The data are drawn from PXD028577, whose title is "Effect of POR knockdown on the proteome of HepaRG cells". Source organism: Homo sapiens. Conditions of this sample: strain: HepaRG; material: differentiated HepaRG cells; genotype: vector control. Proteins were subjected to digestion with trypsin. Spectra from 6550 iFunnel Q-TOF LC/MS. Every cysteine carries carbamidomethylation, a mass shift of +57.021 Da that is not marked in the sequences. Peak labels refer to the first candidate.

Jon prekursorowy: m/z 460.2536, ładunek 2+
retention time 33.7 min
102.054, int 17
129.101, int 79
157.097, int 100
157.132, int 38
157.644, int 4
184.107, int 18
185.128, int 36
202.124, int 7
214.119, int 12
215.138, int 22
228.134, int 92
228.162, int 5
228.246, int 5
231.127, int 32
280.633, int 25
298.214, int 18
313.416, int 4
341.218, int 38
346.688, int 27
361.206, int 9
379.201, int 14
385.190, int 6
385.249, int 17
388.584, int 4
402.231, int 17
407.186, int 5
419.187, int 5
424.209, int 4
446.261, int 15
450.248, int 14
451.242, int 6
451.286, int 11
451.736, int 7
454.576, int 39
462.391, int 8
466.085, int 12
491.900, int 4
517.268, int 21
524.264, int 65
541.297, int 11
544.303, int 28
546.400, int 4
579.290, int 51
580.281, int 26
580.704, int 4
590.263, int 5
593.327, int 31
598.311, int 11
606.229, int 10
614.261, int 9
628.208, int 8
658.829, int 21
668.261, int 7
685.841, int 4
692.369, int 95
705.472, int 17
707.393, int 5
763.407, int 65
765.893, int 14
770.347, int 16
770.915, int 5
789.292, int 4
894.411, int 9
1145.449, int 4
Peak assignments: imm(E) = 102.054, a1 = 129.101, b1 = 157.097, int(AI-CO) = 157.132, int(AI) = 185.128, b2 = 228.134, b3 = 341.218, y6 2+ = 346.688, y3 = 379.201, y4 = 450.248, prec-H2O 2+ = 451.242, prec-NH3 2+ = 451.736, b5 = 541.297, y5 = 579.290, b6 = 598.311, y6 = 692.369, y7 = 763.407
Top hit: (+43.01)-LAIEAGFR
Chance of being right: 0.90
Runners-up: none
PTMs: carbamylation on the N-terminus | Molecular formula: C41H66N12O12 | Monoisotopic mass: 918.4923 Da | Precursor mass error: +0.4 ppm | Intensity explained: 53% | Backbone bonds with an ion: 6 of 7 | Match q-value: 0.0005 | Observed mass: 918.493 Da | Stretches of unproven order: F7-R8